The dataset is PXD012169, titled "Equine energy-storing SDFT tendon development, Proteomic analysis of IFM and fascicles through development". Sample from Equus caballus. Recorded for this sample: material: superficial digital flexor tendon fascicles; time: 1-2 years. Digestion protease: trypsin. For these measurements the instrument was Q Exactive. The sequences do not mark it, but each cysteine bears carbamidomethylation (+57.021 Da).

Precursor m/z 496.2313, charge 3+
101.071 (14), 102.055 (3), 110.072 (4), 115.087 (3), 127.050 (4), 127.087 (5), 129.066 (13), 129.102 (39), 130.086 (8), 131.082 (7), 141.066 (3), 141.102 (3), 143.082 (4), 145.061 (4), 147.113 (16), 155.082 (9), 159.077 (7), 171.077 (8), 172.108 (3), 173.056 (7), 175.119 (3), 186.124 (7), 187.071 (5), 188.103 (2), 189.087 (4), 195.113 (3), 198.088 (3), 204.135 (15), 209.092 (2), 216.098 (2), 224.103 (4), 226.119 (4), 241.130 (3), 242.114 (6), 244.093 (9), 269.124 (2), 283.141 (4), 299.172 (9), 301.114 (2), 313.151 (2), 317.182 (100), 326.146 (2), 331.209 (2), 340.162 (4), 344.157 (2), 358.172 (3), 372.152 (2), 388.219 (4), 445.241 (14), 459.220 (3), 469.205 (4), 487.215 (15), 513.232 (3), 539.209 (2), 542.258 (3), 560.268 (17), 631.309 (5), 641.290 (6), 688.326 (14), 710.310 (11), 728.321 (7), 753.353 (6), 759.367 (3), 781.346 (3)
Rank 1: GDKGEPGSAGADGAP(+15.99)GK
Probability: 0.90
Calculated monoisotopic mass: 1485.6696 Da
Precursor error: +1.7 ppm
Backbone bonds with an ion: 13 of 16
Source protein: Collagen type III alpha 1 chain (COL3A1, A0A9L0T3T3)
Neutral mass: 1485.672 Da
Order taken from the database: G1-D2, K3-G4, P6-G7
Fragment ions: AG-CO internal 101.071; imm E 102.055; PG-CO internal 127.087; AG internal 129.066; y1-H2O 129.102; y1-NH3 130.086; SA-CO internal 131.082; SA-H2O internal 141.066; a2 145.061; y1 147.113; PG internal 155.082; SA internal 159.077; b4-NH3^2+ 171.077; b2 173.056; y2-H2O 186.124; GE internal 187.071; GSA-H2O internal 198.088; y2 204.135; GSA internal 216.098; PGS-H2O internal 224.103; PGS internal 242.114; GAD internal 244.093; b3-H2O 283.141; y3-H2O 299.172; GADG internal 301.114; PGSA internal 313.151; y3 317.182; b4-H2O 340.162; b4 358.172; y4 388.219; y5 445.241; a5 459.220; b5-H2O 469.205; b5 487.215; y6-H2O 542.258; y6 560.268; y7 631.309; b7 641.290; y8 688.326; b8-H2O 710.310; b8 728.321; y9 759.367; b9-H2O 781.346